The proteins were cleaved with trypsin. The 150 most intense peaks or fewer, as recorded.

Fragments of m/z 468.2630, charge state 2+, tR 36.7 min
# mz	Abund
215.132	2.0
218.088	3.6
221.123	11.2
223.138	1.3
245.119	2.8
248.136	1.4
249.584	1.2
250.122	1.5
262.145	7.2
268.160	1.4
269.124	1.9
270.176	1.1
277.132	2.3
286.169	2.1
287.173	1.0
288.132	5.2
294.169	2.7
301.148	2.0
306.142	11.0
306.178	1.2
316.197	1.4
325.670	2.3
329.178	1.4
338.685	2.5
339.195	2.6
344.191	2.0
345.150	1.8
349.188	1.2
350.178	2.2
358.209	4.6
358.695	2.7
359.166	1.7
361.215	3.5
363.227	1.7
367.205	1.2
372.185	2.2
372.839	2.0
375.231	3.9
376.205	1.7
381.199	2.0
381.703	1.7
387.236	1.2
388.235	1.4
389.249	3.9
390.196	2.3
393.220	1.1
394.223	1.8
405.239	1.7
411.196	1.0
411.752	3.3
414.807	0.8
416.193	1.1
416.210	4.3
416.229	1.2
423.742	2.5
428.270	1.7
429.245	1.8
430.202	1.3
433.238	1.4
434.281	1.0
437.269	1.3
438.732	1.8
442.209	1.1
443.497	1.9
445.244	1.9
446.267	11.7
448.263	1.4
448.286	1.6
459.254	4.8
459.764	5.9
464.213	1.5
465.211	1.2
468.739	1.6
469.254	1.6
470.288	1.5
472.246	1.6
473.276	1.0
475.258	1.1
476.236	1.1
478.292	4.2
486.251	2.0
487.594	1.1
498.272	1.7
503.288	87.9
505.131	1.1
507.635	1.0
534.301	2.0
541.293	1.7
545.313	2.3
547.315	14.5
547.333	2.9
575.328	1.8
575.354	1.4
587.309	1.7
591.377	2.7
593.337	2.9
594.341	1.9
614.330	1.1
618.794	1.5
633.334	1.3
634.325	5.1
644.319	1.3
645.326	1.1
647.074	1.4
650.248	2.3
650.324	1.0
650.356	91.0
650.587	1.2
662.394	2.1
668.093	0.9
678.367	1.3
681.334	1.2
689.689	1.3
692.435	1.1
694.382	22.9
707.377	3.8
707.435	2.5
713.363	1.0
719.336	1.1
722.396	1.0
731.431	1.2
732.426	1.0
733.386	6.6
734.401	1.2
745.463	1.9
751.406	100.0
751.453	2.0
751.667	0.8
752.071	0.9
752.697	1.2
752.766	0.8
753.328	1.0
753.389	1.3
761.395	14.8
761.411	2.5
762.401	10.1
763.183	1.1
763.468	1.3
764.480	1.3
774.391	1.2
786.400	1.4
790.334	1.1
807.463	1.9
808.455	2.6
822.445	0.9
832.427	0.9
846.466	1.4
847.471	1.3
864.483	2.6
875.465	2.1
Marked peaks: 262.15 = y2, 375.23 = y3, 446.27 = y4, 503.29 = y5, 650.36 = y6, 751.41 = y7, 376.21 = y7++, 864.48 = y8, 286.17 = b3, 433.24 = b4, 761.41 = b8, 245.12 = y2-NH3, 429.25 = y4-NH3, 633.33 = y6-NH3, 733.39 = y7-H2O, 846.47 = y8-H2O, 423.74 = y8-H2O++, 268.16 = b3-H2O, 472.25 = b5-H2O, 459.25 = precursor-H2O++, 288.13 = int(TFG-H2O), 306.14 = int(TFG), 329.18 = int(GALS), 847.47 = y8-H2O M+1
Suggested sequence: ALTFGALSR
Certainty: almost certain, 99%
Monoisotopic mass: 934.5236 Da
Bonds covered: 8 of 8
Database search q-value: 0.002
Measured neutral mass: 934.511 Da
Residues whose order the peaks leave open: none